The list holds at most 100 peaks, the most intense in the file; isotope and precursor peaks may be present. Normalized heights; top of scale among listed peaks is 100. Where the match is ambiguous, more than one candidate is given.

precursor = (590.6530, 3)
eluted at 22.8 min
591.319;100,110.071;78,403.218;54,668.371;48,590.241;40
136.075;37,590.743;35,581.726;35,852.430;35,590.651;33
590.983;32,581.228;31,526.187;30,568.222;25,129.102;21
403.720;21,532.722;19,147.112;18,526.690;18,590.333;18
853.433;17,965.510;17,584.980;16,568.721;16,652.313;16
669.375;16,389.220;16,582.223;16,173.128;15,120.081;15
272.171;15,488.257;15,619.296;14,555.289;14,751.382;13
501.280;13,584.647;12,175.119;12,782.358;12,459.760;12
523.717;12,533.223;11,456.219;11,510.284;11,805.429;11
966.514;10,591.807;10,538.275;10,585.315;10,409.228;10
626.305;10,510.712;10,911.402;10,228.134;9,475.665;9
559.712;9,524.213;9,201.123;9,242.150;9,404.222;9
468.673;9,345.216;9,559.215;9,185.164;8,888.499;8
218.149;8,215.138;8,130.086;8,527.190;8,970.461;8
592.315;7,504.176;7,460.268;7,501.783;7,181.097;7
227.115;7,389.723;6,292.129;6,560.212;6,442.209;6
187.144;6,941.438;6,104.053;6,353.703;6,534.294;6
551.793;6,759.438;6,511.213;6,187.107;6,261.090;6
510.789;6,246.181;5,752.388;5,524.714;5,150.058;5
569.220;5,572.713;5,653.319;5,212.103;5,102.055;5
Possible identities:
- SRPDVLHLTVNEHPR, almost certain, 99%
Mass error: +2.2 ppm; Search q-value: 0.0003
Peak labels: Imm-E 102.055 | Imm-H 110.071 | y1 175.119 | b2-17 227.115 | y2 272.171 | b7(2+) 403.218 | b7(2+) iso1 403.720 | b7(2+) iso2 404.222 | y3 409.228 | b4 456.219 | b8(2+) 459.760 | b9-18(2+) 501.280 | b9-18(2+) iso1 501.783 | b9(2+) 510.284 | b9(2+) iso1 510.789 | y4 538.275 | y9(2+) 551.793 | b5 555.289 | p-18(3+) 584.647 | p-17(3+) 584.980 | p-17(3+) iso1 585.315 | p(3+) 590.651 | p(3+) iso1 590.983 | y5 652.313 | y5 iso1 653.319 | b6 668.371 | b6 iso1 669.375 | y6 751.382 | y6 iso1 752.388 | b7 805.429 | y7 852.430 | y7 iso1 853.433 | y8 965.510 | y8 iso1 966.514

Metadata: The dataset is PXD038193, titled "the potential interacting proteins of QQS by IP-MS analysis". Source species: Arabidopsis thaliana. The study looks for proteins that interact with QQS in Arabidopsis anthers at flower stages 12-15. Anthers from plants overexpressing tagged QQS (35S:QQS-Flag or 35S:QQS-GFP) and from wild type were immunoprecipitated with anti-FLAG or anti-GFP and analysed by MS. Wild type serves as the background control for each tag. Sample conditions: material: anthers; time: flower stage 12-15; genotype: wild type; extract: anti-FLAG immunoprecipitation. The digest was prepared with trypsin. The peptide ions were fragmented by HCD; the mass spectrometer was LTQ.